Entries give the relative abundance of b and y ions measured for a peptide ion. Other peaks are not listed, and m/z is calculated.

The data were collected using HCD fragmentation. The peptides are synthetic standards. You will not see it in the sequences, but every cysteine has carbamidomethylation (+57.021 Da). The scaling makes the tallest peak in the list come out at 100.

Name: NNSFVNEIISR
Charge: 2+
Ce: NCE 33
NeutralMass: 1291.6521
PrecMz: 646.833
mz: [175.119,229.093,262.151,316.125,375.235,415.740,463.194,488.319,562.262,617.362,731.405,805.348,830.473,918.432,977.541,1064.573,1178.616]
abundance: [15,67,25,21,24,1,3,27,2,18,100,1,89,1,64,67,2]
ann: ["y1","b2","y2","b3","y3","y7^2","b4","y4","b5","y5","y6","b7","y7","b8","y8","y9","y10"]

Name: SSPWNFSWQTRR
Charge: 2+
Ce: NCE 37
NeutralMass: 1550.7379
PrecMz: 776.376
mz: [175.071,175.119,272.124,432.268,490.757,547.778,560.326,640.818,689.344,732.860,746.406,833.438,980.506,1094.549,1280.628,1377.633]
abundance: [11,75,8,6,18,12,7,8,100,13,7,13,11,14,6,8]
ann: ["b2","y1","b3","y3","y7^2","y8^2","y4","y9^2","y10^2","y11^2","y5","y6","y7","y8","y9","b11"]

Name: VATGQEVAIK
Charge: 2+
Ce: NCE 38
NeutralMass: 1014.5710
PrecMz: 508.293
mz: [147.113,171.113,260.197,329.182,331.234,430.302,457.241,559.345,586.283,687.404,744.425,845.473,916.510]
abundance: [98,100,33,4,67,36,7,33,30,16,66,67,35]
ann: ["y1","b2","y2","b4","y3","y4","b5","y5","b6","y6","y7","y8","y9"]

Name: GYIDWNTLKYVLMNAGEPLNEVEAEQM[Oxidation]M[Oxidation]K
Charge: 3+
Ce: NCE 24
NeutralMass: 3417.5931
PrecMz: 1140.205
mz: [147.113,221.092,221.095,294.148,334.176,441.184,449.203,546.280,569.242,620.763,627.811,635.282,677.346,698.285,725.831,733.888,769.322,790.353,799.408,818.863,850.373,854.382,856.429,891.948,898.365,911.403,920.459,963.457,984.980,997.433,1033.466,1090.048,1091.552,1126.475,1147.070,1211.591,1228.579,1240.518,1254.615,1261.125,1325.646,1335.645,1353.684,1392.666,1450.655,1466.768,1579.698,1597.808,1636.719,1636.751,1707.756,1711.851,1782.888,1821.799,1968.952]
abundance: [2,4,4,4,3,10,4,1,14,2,3,5,5,15,100,7,21,5,4,8,4,5,6,16,27,6,5,7,10,15,4,1,4,9,1,3,1,13,5,2,2,3,16,1,52,11,2,7,8,8,2,3,2,2,7]
ann: ["y1","b2","y3^2","y2","b3","y3","b4","b9^2","y4","y10^2","b10^2","b5","b11^2","y5","y12^2","b12^2","y6","y13^2","b13^2","y14^2","b7","y15^2","b14^2","b15^2","y7","y16^2","b16^2","b8","b17^2","y8","y18^2","b19^2","b9","y9","b20^2","b21^2","y21^2","y10","b10","b22^2","b23^2","y23^2","b11","y24^2","y12","b12","y13","b13","y14","b28^2","y15","b14","b15","y16","b17"]

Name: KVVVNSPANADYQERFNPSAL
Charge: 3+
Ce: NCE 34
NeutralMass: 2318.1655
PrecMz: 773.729
mz: [132.102,203.139,327.239,387.224,426.307,540.350,627.382,795.472,836.426,909.960,966.982,1095.579]
abundance: [100,86,78,90,56,29,76,55,36,40,100,42]
ann: ["y1","y2","b3","y4","b4","b5","b6","b8","b15^2","b16^2","b17^2","b11"]

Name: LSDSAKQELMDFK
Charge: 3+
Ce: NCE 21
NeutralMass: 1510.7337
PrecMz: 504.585
mz: [147.113,201.123,294.181,316.150,327.170,403.182,409.208,430.211,455.721,474.219,486.753,519.768,540.249,555.287,598.803,609.787,653.333,656.316,699.832,782.375,859.416,910.434,972.500]
abundance: [1,18,16,2,1,1,2,3,1,2,3,3,7,4,12,6,4,74,100,3,4,2,1]
ann: ["y1","b2","y2","b3","y5^2","b4","y3","b8^2","y7^2","b5","b9^2","y8^2","y4","y9^2","y10^2","b11^2","y5","y11^2","y12^2","y6","b8","y7","b9"]

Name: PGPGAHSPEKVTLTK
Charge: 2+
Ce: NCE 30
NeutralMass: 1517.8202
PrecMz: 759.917
mz: [147.113,248.160,380.193,462.292,517.252,604.284,636.341,682.880,686.865,711.391,830.379,915.551,1002.583,1139.642,1271.674]
abundance: [17,54,38,16,35,37,25,100,44,60,12,37,42,39,33]
ann: ["y1","y2","b5","y4","b6","b7","b13^2","y13^2","b14^2","y14^2","b9","y8","y9","y10","b13"]

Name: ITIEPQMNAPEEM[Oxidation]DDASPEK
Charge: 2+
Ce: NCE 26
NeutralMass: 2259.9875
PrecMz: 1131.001
mz: [147.113,215.139,328.223,373.208,457.266,460.240,531.277,646.304,667.774,682.377,761.331,813.417,902.872,908.367,927.460,967.393,998.498,1023.935,1037.409,1263.505,1334.542,1448.585,1579.625,1804.736,1933.779]
abundance: [1,9,4,21,15,8,4,2,1,2,1,4,100,4,3,8,10,1,3,49,15,12,8,19,1]
ann: ["y1","b2","b3","y3","b4","y4","y5","y6","y12^2","b6","y7","b7","y16^2","y8","b8","y17^2","b9","y18^2","y9","y11","y12","y13","y14","y16","y17"]

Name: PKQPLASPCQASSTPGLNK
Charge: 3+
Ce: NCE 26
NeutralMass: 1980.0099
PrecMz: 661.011
mz: [147.113,226.155,261.156,264.661,354.214,361.713,410.240,431.261,437.735,490.255,501.764,528.314,554.284,564.350,581.780,589.803,629.362,630.306,633.319,635.388,673.822,676.835,709.341,716.394,722.420,727.359,803.426,814.409,860.938,874.463,878.438,979.503,1002.521,1162.552,1259.605]
abundance: [7,20,12,6,26,2,8,3,2,19,7,67,39,10,4,42,26,100,21,42,36,8,9,45,51,12,85,22,9,62,8,14,21,6,8]
ann: ["y1","b2","y2","y5^2","b3","b7^2","b8^2","y4","y9^2","b9^2","y10^2","y5","b10^2","b5","y11^2","b11^2","y6","y12^2","b12^2","b6","y13^2","b13^2","y14^2","y7","b7","b14^2","y8","y16^2","b17^2","y9","y17^2","b9","y10","y11","y12"]

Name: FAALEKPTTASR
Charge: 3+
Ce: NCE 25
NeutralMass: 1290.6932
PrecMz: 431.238
mz: [167.098,175.119,217.622,219.113,262.151,290.150,316.672,333.188,380.719,403.234,434.236,445.241,480.263,501.783,515.782,532.277,535.283,537.301,572.820,632.336,660.372,760.431,858.472,889.474,1002.558]
abundance: [1,1,1,24,1,6,4,1,8,1,2,7,2,16,1,1,3,100,39,31,1,3,1,3,1]
ann: ["y3^2","y1","y4^2","b2","y2","b3","y6^2","y3","y7^2","b4","y4","y8^2","b9^2","y9^2","b10^2","b5","y5","y10^2","y11^2","y6","b6","y7","b8","y8","y9"]

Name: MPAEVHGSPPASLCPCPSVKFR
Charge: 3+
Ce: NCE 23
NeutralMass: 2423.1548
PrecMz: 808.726
mz: [495.763,528.249,575.778,581.271,632.320,637.814,665.308,675.836,717.829,733.436,766.355,808.408,809.361,851.924,880.435,893.466,948.964,990.519,998.498,1003.467,1074.504,1150.550,1274.620,1434.650]
abundance: [3,1,2,1,1,1,1,1,1,1,1,100,1,1,1,1,2,6,1,1,1,1,1,1]
ann: ["y8^2","b5","y9^2","b12^2","y10^2","b13^2","b6","y11^2","b14^2","y6","b15^2","y14^2","b8","y15^2","y16^2","y7","y17^2","y8","y18^2","b10","b11","y9","b13","b14"]

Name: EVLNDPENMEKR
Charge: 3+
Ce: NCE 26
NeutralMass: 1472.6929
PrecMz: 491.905
mz: [175.119,229.118,303.214,452.221,509.735,566.756,623.298,672.832,677.340,806.383,903.435]
abundance: [16,12,6,100,56,95,73,4,7,4,15]
ann: ["y1","b2","y2","y7^2","y8^2","y9^2","y10^2","y11^2","y5","y6","y7"]